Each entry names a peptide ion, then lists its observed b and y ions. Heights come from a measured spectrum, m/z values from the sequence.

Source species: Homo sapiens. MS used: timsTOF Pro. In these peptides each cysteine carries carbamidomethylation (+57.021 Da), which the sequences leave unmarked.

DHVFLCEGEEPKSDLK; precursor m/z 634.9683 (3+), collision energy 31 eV
	253.093=93 [b2]
	260.197=42 [y2]
	344.205=91 [y6(2+)]
	352.162=56 [b3]
	375.224=19 [y3]
	462.256=37 [y4]
	499.230=44 [b4]
	501.759=75 [y9(2+)]
	590.351=26 [y5]
	612.314=31 [b5]
	646.295=64 [y11(2+)]
	687.404=100 [y6]
	702.837=58 [y12(2+)]
	772.345=57 [b6]
	776.372=90 [y13(2+)]
	816.446=9 [y7]
	822.354=40 [b14(2+)]
	825.906=52 [y14(2+)]
	945.489=9 [y8]
	958.409=42 [b8]
	1002.510=44 [y9]
	1087.451=9 [b9]
	1131.553=20 [y10]
	1216.494=18 [b10]
	1291.583=44 [y11]
	1441.642=9 [b12]

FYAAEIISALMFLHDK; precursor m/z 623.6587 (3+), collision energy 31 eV
	311.139=77 [b2]
	382.176=67 [b3]
	399.199=75 [y3]
	453.213=97 [b4]
	531.276=100 [y9(2+)]
	582.256=15 [b5]
	587.818=75 [y10(2+)]
	644.360=90 [y11(2+)]
	659.351=60 [y5]
	695.340=33 [b6]
	790.392=62 [y6]
	808.424=95 [b7]
	974.513=32 [y8]
	1061.545=77 [y9]
	1174.629=37 [y10]

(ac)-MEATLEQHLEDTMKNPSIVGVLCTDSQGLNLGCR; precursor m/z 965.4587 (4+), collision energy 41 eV
	392.171=45 [y3]
	459.235=12 [y8(2+)]
	475.186=32 [b4]
	502.751=99 [y9(2+)]
	505.255=100 [y4]
	588.270=11 [b5]
	619.298=56 [y5]
	732.382=32 [y6]
	747.345=50 [y13(2+)]
	789.404=12 [y7]
	907.408=10 [b15(2+)]
	999.451=83 [b17(2+)]
	1004.494=19 [y9]
	1055.993=30 [b18(2+)]
	1080.530=20 [y20(2+)]
	1105.527=22 [b19(2+)]
	1119.521=46 [y10]
	1134.038=47 [b20(2+)]
	1183.572=10 [b21(2+)]
	1220.569=40 [y11]
	1224.557=10 [b10]
	1240.114=10 [b22(2+)]
	1380.599=10 [y12]
	1440.631=64 [b12]
	1571.758=48 [y28(2+)]

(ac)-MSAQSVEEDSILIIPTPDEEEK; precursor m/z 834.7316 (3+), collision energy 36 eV
	642.340=100 [y11(2+)]
	746.320=24 [y6]

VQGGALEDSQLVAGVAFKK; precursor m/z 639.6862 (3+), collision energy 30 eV
	275.208=67 [y2]
	413.214=30 [b5]
	422.276=8 [y3]
	493.313=29 [y4]
	592.382=30 [y5]
	631.859=51 [y12(2+)]
	649.403=35 [y6]
	696.380=100 [y13(2+)]
	720.440=55 [y7]
	752.922=29 [y14(2+)]
	770.368=29 [b8]
	819.509=43 [y8]
	845.462=8 [y17(2+)]
	857.400=37 [b9]
	909.491=69 [y18(2+)]
	932.593=29 [y9]
	1147.683=50 [y11]
	1197.611=16 [b12]
	1262.710=21 [y12]
	1391.753=33 [y13]

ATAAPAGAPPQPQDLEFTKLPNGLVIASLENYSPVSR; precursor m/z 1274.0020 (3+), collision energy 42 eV
	483.256=78 [b6]
	540.278=52 [b7]
	611.315=50 [b8]
	951.453=67 [y8]
	1151.569=48 [y10]
	1556.819=100 [y28(2+)]
	1605.346=89 [y29(2+)]